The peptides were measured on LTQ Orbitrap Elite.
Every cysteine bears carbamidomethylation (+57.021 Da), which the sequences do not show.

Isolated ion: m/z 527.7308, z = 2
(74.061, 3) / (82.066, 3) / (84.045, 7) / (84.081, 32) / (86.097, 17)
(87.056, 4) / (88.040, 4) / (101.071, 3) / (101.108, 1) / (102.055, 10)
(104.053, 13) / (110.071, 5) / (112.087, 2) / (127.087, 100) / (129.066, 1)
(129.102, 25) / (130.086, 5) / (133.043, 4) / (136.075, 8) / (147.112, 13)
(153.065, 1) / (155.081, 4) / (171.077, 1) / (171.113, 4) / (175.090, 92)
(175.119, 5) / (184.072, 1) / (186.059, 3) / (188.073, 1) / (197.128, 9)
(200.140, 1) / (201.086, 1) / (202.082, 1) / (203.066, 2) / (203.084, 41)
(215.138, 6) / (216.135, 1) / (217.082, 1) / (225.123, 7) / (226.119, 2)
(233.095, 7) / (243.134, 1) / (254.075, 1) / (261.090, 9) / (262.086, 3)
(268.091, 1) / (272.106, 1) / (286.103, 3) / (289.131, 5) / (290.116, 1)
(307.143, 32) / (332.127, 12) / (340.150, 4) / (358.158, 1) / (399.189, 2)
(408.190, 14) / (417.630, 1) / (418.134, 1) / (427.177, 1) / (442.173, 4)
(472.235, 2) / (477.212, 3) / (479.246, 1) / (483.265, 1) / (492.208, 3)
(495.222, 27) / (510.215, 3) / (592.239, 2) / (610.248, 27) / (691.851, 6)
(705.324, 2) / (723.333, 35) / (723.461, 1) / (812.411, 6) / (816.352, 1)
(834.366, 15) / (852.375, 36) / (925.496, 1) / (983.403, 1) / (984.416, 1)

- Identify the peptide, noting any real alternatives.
    AMELDSTCK (confidence 99%)

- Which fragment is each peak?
  y1 (147.112); y2 (307.143); y3 (408.190); y4 (495.222); y5 (610.248); y6 (723.333); y7 (852.375); y8++ (492.208); b2 (203.084); b3 (332.127); y1-H2O (129.102); y1-NH3 (130.086); y2-H2O (289.131); y2-NH3 (290.116); y4-H2O (477.212); y5-H2O (592.239); y6-H2O (705.324); y7-H2O (834.366); a2 (175.090); internal DS (203.066); internal EL-CO (215.138); internal EL-H2O (225.123); internal ME-CO (233.095); internal EL (243.134); internal ME (261.090); internal TC (262.086); internal ELD-H2O (340.150); internal ELD (358.158); immonium T (74.061); immonium E-H2O (84.045); immonium K-NH3 (84.081); immonium L/I (86.097); immonium D (88.040); immonium K (101.108); immonium E (102.055); immonium M (104.053); immonium C(cam) (133.043)